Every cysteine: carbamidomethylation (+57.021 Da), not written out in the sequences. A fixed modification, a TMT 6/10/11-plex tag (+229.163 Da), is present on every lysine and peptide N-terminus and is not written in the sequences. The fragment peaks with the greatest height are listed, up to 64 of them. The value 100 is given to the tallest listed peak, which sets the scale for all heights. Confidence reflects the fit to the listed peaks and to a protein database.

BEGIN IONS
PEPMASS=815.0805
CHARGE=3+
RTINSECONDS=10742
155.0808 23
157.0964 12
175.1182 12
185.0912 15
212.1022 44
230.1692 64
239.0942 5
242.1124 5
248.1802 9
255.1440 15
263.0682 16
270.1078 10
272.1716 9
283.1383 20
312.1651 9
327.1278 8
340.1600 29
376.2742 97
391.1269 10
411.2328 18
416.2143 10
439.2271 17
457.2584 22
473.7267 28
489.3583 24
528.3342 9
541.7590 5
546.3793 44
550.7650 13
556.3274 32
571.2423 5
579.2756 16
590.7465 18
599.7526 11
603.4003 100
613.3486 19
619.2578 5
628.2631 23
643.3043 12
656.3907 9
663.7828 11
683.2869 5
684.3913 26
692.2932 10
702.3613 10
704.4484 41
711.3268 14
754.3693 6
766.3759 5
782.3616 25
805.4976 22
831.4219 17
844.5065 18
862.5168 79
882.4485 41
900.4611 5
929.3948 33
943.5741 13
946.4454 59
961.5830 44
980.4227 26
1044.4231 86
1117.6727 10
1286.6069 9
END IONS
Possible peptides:
- TGS(ph)VGAM(ox)DPGGAGVVGTTGGLK (confidence 55%)
- T(ph)GSVGAM(ox)DPGGAGVVGTTGGLK (confidence 45%)
The site of the modification is ambiguous.
Neutral mass: 2442.220 Da
Explained peaks, assuming the first: y4 = 603.4003 | y1 = 376.2742 | b8 = 1044.4231 | y7 = 862.5168 | whole tag = 230.1692 | b8-98 = 946.4454 | internal PGG = 212.1022 | y3 = 546.3793 | y8 = 961.5830 | y5 = 704.4484 | b7 = 929.3948 | b4-98 = 556.3274 | internal PGGAG = 340.1600 | b8-64 = 980.4227 | b6-98 = 684.3913 | b6 = 782.3616 | y2 = 489.3583 | internal PG = 155.0808 | b3-98 = 457.2584 | y6 = 805.4976 | internal PGGA = 283.1383 | b5-98 = 613.3486 | y7-18 = 844.5065 | b7-98 = 831.4219 | internal PGGAGV = 439.2271 | internal M(ox)D = 263.0682 | b5 = 711.3268 | y8-18 = 943.5741 | internal VG = 157.0964 | y10 = 1117.6727 | internal DPG = 270.1078 | internal GAM(ox)D = 391.1269 | internal DPGG = 327.1278 | a6 = 754.3693

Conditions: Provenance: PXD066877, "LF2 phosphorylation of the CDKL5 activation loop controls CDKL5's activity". The sample derives from Chlamydomonas reinhardtii. Protein digestion was performed with trypsin. Tandem mass spectra were obtained by HCD.